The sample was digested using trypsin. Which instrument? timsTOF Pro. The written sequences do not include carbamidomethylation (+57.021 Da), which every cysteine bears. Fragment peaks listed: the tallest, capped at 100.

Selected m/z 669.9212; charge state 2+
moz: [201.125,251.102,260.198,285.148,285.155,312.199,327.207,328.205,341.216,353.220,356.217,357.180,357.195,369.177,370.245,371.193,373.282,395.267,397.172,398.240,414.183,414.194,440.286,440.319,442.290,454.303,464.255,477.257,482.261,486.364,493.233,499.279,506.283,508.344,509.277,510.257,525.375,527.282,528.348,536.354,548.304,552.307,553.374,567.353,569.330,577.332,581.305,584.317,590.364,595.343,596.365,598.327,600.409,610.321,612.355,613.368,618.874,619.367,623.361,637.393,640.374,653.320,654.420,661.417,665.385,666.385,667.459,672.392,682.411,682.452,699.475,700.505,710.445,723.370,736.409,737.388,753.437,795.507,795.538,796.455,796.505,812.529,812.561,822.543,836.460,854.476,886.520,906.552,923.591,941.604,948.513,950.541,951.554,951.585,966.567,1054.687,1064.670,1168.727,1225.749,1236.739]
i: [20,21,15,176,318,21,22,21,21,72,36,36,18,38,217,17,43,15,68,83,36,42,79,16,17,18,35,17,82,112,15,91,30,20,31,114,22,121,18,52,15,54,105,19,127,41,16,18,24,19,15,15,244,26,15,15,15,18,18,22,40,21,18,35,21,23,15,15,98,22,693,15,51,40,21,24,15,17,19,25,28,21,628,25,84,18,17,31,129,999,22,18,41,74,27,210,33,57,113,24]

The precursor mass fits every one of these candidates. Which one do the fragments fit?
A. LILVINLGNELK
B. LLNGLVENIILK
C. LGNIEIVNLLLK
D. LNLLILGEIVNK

C (LGNIEIVNLLLK). Matching b and y ions: 3 for A, 10 for B, 15 for C and 4 for D.

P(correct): 99%
Ions assigned:
mz,ion
941.604,y8
699.475,y6
812.561,y7
285.155,b3
600.409,y5
370.245,a4
1054.687,y9
923.591,y8-18
527.282,b5
510.257,b5-17
1225.749,y11
486.364,y4
836.460,b8-17
398.240,b4
440.286,int IVNL
1168.727,y10
373.282,y3
640.374,b6
357.180,int NIE
356.217,int IEI
661.417,precursor-17^2
509.277,b5-18
966.567,b9
682.452,y6-17
341.216,int NLL
795.538,y7-17
454.303,int NLLL
260.198,y2